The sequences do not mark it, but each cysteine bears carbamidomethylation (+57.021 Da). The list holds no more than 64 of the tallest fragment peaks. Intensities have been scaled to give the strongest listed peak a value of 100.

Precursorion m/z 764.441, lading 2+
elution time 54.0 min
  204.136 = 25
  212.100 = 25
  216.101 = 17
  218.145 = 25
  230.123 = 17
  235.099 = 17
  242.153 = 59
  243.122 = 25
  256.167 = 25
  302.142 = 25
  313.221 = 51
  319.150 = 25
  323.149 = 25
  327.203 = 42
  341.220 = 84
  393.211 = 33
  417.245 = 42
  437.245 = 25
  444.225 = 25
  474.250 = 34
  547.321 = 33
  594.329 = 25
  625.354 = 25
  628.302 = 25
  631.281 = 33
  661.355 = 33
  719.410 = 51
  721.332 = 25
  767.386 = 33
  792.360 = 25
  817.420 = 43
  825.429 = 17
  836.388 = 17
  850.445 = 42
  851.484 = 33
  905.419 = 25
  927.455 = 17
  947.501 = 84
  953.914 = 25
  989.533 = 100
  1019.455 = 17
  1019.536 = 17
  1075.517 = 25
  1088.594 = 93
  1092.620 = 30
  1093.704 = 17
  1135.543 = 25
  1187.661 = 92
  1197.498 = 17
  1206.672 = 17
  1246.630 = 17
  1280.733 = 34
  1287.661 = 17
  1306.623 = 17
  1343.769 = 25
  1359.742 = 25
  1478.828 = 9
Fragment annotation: [(204.136, "y2 +GK"), (547.321, "y5 +TEI"), (661.355, "y6 +N"), (989.533, "y10"), (1088.594, "y11 +V"), (1187.661, "y12 +V"), (594.329, "y12²⁺"), (1343.769, "y14 +GV"), (242.153, "b3 +AIG"), (341.220, "b4 +V"), (256.167, "internal GVV")]
Best hit: AIGVVVATGVNTEIGK (90%)
Molecular formula: C67H118N18O22
Backbone bonds with an ion: 8 of 15
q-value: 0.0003
Observed mass: 1526.867 Da

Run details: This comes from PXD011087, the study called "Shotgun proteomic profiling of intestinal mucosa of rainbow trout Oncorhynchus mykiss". Sample source (organism): Oncorhynchus mykiss. Experimental condition: material: posterior intestinal mucosa; treatment: Yersinia ruckeri biotype 1 (CSF007-82) bath exposure; time: 3 days post exposure; extract: FASP tryptic digest. Proteins were proteolysed with trypsin. Mass spectrometer: TripleTOF 5600.